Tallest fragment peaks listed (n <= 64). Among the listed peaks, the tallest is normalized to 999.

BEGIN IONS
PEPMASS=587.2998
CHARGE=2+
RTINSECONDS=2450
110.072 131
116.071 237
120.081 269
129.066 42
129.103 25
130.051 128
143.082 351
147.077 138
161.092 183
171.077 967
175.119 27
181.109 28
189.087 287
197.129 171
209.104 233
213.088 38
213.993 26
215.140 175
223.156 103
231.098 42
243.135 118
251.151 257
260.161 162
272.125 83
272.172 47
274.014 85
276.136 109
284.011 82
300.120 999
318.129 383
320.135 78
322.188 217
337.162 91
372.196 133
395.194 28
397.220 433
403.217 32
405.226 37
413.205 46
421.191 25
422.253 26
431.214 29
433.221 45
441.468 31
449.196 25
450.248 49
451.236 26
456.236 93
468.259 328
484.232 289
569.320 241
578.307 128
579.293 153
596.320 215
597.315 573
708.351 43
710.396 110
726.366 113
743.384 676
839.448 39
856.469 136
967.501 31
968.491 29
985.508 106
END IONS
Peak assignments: 147.077: y1 | 260.161: y2 | 397.220: y3 | 468.259: y4 | 596.320: y5 | 743.384: y6 | 372.196: y6++ | 856.469: y7 | 985.508: y8 | 189.087: b2 | 318.129: b3 | 431.214: b4 | 129.066: y1-H2O | 130.051: y1-NH3 | 243.135: y2-NH3 | 450.248: y4-H2O | 579.293: y5-NH3 | 839.448: y7-NH3 | 967.501: y8-H2O | 968.491: y8-NH3 | 171.077: b2-H2O | 300.120: b3-H2O | 413.205: b4-H2O | 161.092: a2 | 403.217: a4 | 181.109: internal AH-CO | 209.104: internal AH | 213.088: internal TE-H2O | 223.156: internal HI-CO | 231.098: internal TE | 251.151: internal HI | 276.136: internal FQ | 322.188: internal AHI | 337.162: internal QAH | 484.232: internal FQAH | 110.072: imm. H | 120.081: imm. F
Hits:
- STEIFQAHIQ (confidence 0.99)
Modifications: none | Molecular formula: C52H80N14O17 | Calculated mass: 1172.5826 Da | Explained intensity: 72% | Backbone bonds with an ion: 8 of 9 | Protein: Polyphosphoinositide phosphatase (FIG4, Q92562) | Location: 872-881 | Taxon: Homo sapiens

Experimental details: Source organism: Homo sapiens. Frag. method: HCD.